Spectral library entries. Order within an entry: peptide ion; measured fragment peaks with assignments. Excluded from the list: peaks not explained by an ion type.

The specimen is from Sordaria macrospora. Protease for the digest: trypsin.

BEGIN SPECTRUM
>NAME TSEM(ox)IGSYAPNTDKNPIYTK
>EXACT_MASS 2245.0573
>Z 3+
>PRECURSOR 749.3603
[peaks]
171.076 12.2 <b2-H2O+>
189.087 12.0 <b2+>
212.103 6.3 <internal PN>
230.150 4.6 <y2-H2O+>
233.131 10.6 <internal M(ox)I-CO>
248.160 24.5 <y2+>
259.075 12.7 <internal EM(ox)-H2O>
261.127 5.4 <internal M(ox)I>
277.085 23.8 <internal EM(ox)>
290.112 14.7 <internal GSY-H2O>
300.119 20.5 <b3-H2O+>
308.124 15.6 <internal GSY>
318.128 12.6 <b3+>
364.117 6.3 <internal SEM(ox)>
379.161 9.7 <internal GSYA>
411.224 27.3 <y3+>
428.180 4.9 <internal PNTD>
447.153 8.5 <b4-H2O+>
465.165 31.4 <b4+>
556.272 4.7 <internal PNTDK>
621.363 20.2 <y5+>
735.402 11.1 <y6+>
978.516 9.1 <y8+>
1079.567 7.4 <y9+>
1273.638 8.7 <y11-NH3+>
1290.666 100.0 <y11+>
1668.821 29.1 <y15+>
END SPECTRUM
Confidence in the match: 99%

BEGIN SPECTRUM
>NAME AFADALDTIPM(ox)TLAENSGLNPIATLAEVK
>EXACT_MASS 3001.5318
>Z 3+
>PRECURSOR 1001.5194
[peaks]
219.113 11.3 <b2+>
245.095 12.7 <internal PM(ox)>
246.181 10.4 <y2+>
258.109 5.6 <internal ADA>
328.132 8.6 <internal PM(ox)T-H2O>
334.140 6.1 <internal FAD>
346.142 10.5 <internal PM(ox)T>
357.215 6.2 <y3-H2O+>
405.177 10.3 <b4+>
446.261 12.8 <y4+>
459.226 10.2 <internal TIPM(ox)>
476.212 12.0 <b5+>
530.264 10.2 <internal PM(ox)TLA>
559.342 10.6 <y5+>
589.299 14.6 <b6+>
659.305 8.4 <internal PM(ox)TLAE>
704.323 7.3 <b7+>
731.429 24.6 <y7+>
787.360 25.5 <b8-H2O+>
805.371 16.2 <b8+>
900.442 24.7 <b9-H2O+>
918.463 12.5 <b9+>
941.567 100.0 <y9+>
1043.036 6.7 <y20++>
1055.609 47.4 <y10+>
1144.538 12.5 <b11-H2O+>
1168.688 10.8 <y11+>
1225.711 30.3 <y12+>
1312.744 18.8 <y13+>
1426.790 19.2 <y14+>
1555.825 17.2 <y15+>
1626.858 18.7 <y16+>
END SPECTRUM
Confidence in the match: 99%

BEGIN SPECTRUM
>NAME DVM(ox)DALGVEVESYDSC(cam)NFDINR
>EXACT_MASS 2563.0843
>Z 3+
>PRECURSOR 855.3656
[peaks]
187.108 14.9 <a2+>
201.124 12.5 <internal VE-CO>
229.118 20.0 <internal VE>
263.070 20.3 <internal M(ox)D>
286.139 7.1 <internal GVE>
289.161 30.8 <y2+>
334.106 15.5 <internal M(ox)DA>
362.136 14.5 <b3+>
366.130 8.0 <internal SYD>
402.245 38.5 <y3+>
477.164 16.7 <b4+>
517.267 27.9 <y4+>
548.204 34.4 <b5+>
661.285 8.2 <b6+>
664.347 32.5 <y5+>
718.308 36.5 <b7+>
778.379 41.7 <y6+>
799.363 8.1 <b8-H2O+>
817.370 17.1 <b8+>
938.412 32.8 <y7+>
946.408 25.0 <b9+>
1008.422 7.5 <y8-NH3+>
1025.440 100.0 <y8+>
1123.448 7.3 <y9-NH3+>
1140.468 92.5 <y9+>
1303.539 20.1 <y10+>
1373.548 8.5 <y11-NH3+>
1390.555 58.9 <y11+>
1502.567 7.3 <y12-NH3+>
1519.596 18.9 <y12+>
END SPECTRUM
Confidence in the match: 99%

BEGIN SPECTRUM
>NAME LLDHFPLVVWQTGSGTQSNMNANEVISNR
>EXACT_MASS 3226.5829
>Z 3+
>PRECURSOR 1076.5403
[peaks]
286.154 4.8 <internal VW>
289.161 7.4 <y2+>
315.144 10.1 <internal WQ>
376.194 68.5 <y3+>
479.261 8.7 <b4+>
489.278 52.5 <y4+>
588.347 27.1 <y5+>
598.336 15.4 <a5+>
626.329 53.0 <b5+>
717.391 14.3 <y6+>
831.431 34.8 <y7+>
836.469 20.0 <b7+>
902.470 31.8 <y8+>
935.534 60.8 <b8+>
1016.513 62.1 <y9+>
1034.604 100.0 <b9+>
1147.552 30.2 <y10+>
1220.682 32.2 <b10+>
1261.595 33.2 <y11+>
1331.597 9.3 <y12-NH3+>
1348.635 49.9 <y12+>
1459.646 5.6 <y13-NH3+>
1476.687 23.4 <y13+>
1634.763 18.9 <y15+>
1721.772 8.3 <y16+>
1778.814 12.5 <y17+>
END SPECTRUM
Confidence in the match: 99%

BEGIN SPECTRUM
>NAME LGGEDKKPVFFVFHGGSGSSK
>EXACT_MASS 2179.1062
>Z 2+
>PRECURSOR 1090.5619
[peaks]
244.128 8.4 <internal DK>
257.197 7.8 <internal KK>
302.097 4.2 <internal GED>
357.176 5.4 <b4+>
359.120 6.6 <internal GGED>
472.203 19.7 <b5+>
522.252 6.1 <y6+>
579.273 25.0 <y7+>
582.288 4.5 <b6-H2O+>
600.299 17.6 <b6+>
710.383 9.6 <b7-H2O+>
716.330 21.0 <y8+>
728.393 44.4 <b7+>
854.959 5.7 <y16++>
863.400 20.4 <y9+>
924.513 6.8 <b9+>
962.467 9.6 <y10+>
1071.587 4.5 <b10+>
1082.056 31.5 <prec-NH3++>
1109.535 11.6 <y11+>
1256.608 12.7 <y12+>
1434.717 10.2 <y14-H2O+>
1452.726 100.0 <y14+>
1580.823 13.9 <y15+>
1581.826 17.7 <y15+ 13C>
1601.850 7.1 <b14+>
1602.854 8.9 <b14+ 13C>
END SPECTRUM
Confidence in the match: 99%